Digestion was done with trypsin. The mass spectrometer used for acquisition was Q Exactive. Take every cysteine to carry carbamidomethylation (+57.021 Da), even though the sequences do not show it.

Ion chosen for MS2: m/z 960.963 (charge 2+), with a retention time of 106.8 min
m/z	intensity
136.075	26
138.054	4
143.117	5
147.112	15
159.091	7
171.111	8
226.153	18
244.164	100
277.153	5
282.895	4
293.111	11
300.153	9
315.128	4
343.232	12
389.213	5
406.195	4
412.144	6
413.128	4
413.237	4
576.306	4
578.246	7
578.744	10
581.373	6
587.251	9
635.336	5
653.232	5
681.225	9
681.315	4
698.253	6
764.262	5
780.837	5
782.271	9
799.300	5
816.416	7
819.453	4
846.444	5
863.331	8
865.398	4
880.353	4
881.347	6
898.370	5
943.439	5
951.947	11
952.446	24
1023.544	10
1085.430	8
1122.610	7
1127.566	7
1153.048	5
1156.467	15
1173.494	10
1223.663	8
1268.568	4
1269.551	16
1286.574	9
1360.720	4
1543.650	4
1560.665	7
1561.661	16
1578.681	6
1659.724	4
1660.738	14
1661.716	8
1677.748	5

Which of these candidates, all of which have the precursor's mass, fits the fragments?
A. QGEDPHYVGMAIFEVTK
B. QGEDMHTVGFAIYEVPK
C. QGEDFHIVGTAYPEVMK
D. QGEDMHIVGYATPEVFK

Option B. Ion matches (b and y): 2 for A, 18 for B, 2 for C and 5 for D.

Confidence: high, 99%
Peaks accounted for: 244.164 = y2, 136.075 = Imm-Y, 952.446 = precursor-NH3++, 226.153 = y2-H2O, 1269.551 = b12-NH3, 1561.661 = b14-NH3, 147.112 = y1, 1156.467 = b11-NH3, 343.232 = y3, 293.111 = internal YE, 951.947 = precursor-H2O++, 578.744 = b11-H2O++ iso1, 1023.544 = y9, 1173.494 = b11, 1286.574 = b12, 587.251 = b11++, 782.271 = b7-NH3, 681.225 = b6-NH3, 1223.663 = y11, 1085.430 = b10-NH3, 578.246 = b11-H2O++, 1560.665 = b14-H2O, 1122.610 = y10, 698.253 = b6, 881.347 = b8-NH3, 412.144 = b4-H2O, 1578.681 = b14, 635.336 = y5, 1677.748 = b15, 898.370 = b8, 799.300 = b7, 780.837 = b14-H2O++, 277.153 = internal IY, 1360.720 = y12, 1659.724 = b15-H2O, 1268.568 = b12-H2O, 880.353 = b8-H2O, 406.195 = internal IYE, 819.453 = y7, 413.128 = b4-NH3, 315.128 = b3